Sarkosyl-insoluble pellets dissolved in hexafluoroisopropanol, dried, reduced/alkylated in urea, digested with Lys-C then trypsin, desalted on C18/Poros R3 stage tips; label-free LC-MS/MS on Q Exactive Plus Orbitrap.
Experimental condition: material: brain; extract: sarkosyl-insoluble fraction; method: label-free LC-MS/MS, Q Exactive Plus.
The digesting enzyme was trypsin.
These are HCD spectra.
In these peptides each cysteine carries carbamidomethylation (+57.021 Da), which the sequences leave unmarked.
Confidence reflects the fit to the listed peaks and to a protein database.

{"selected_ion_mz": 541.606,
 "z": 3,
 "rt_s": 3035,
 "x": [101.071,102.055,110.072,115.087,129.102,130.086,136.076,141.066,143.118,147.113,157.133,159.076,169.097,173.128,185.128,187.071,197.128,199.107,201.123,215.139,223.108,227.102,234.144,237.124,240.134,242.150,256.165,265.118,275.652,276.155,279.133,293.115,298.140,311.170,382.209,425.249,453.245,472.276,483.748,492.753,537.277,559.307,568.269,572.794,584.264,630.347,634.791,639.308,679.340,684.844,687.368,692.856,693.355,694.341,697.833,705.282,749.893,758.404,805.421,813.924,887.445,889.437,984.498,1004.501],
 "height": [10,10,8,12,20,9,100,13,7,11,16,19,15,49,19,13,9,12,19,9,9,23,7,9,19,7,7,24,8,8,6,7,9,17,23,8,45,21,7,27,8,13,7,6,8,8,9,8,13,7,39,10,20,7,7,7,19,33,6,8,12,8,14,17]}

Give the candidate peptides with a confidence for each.
GEPAAAAAPEAGASPVEK
Conf.: 99%

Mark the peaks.
102.055 imm(E); 129.102 y1-H2O; 130.086 y1-NH3; 147.113 y1; 159.076 a2; 187.071 b2; 240.134 int. PAA; 276.155 y2; 298.140 int. EPA; 311.170 int. PAAA; 382.209 int. PAAAA; 453.245 int. PAAAAA; 472.276 y4; 483.748 y10-H2O 2+; 492.753 y10 2+; 559.307 y5; 568.269 b7; 630.347 y6; 639.308 b8; 687.368 y7; 758.404 y8; 887.445 y9; 984.498 y10